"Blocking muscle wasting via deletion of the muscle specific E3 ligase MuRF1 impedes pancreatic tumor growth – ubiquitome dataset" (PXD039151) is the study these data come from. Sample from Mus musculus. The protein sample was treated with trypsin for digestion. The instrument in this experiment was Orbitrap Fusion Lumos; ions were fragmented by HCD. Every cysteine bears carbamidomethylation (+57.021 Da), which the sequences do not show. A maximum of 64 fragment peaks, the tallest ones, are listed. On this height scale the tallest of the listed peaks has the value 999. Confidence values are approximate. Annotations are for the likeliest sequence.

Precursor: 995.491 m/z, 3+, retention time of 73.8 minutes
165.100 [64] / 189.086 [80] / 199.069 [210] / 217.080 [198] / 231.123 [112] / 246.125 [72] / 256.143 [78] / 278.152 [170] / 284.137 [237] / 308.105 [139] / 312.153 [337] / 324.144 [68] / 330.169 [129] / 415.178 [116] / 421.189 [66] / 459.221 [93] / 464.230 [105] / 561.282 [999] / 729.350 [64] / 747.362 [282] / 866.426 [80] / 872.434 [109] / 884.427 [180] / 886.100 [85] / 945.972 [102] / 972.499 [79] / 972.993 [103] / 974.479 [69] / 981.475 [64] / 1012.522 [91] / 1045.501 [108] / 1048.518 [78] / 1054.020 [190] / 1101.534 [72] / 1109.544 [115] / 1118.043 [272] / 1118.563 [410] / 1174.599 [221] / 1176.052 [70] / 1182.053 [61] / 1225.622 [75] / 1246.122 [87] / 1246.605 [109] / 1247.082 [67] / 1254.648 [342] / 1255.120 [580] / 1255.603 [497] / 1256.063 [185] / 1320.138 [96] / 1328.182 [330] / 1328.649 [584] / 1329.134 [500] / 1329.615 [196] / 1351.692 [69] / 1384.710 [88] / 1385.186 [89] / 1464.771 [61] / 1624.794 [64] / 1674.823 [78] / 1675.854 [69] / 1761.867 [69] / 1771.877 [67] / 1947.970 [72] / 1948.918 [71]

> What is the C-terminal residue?
That is lysine (K).

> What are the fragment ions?
a2 189.086; b2-18 199.069; b2 217.080; y2 278.152; b3-18 312.153; b3 330.169; internal PWM 415.178; internal IFC 421.189; b4-18 459.221; y3 464.230; y4 561.282; y5 747.362; y6 884.427; y15^2+ 972.499; y15^2+ M+1 972.993; y7 1012.522; y16-17^2+ 1045.501; y16^2+ 1054.020; y17-17^2+ 1109.544; y17^2+ 1118.043; y18^2+ 1174.599; y9 1225.622; y19-17^2+ 1246.122; y21^2+ 1384.710

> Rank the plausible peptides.
ESIFCIQYNVRAFMNVKHWPWMK
Probability: 0.99

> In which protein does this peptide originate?
Myosin-4 (Myh4, Q5SX39), residues 813 to 835 (other genes whose proteins hold it: 2).